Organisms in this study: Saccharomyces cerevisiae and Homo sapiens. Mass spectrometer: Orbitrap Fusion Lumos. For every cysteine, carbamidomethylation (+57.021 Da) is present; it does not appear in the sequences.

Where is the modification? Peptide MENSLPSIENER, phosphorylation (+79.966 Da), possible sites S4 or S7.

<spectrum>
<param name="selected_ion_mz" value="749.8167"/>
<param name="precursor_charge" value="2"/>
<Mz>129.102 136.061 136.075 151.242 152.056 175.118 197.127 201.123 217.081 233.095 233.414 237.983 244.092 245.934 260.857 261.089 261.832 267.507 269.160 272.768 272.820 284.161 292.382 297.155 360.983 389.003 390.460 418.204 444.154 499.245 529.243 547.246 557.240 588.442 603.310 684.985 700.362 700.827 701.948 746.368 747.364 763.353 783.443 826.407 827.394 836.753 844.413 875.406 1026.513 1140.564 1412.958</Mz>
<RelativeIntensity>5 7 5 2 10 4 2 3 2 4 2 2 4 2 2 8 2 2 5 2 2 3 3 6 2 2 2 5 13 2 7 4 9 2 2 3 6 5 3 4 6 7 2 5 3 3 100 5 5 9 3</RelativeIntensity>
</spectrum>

y6 at 747.364 and y7 at 844.413 can be matched with the modification on S4, but not with it on S7. The modification sits at S4, so the peptide is MENS(ph)LPSIENER.

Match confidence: 99%
Peaks accounted for: y1 (175.118); SI internal (201.123); a2 (233.095); EN internal (244.092); b2 (261.089); y3 (418.204); b4-H3PO4 (444.154); y4-H2O (529.243); y4 (547.246); b5-H3PO4 (557.240); prec-H3PO4^2 (700.827); y6 (747.364); y7-H2O (826.407); y7-NH3 (827.394); y7 (844.413); y9-H3PO4 (1026.513); y10-H3PO4 (1140.564)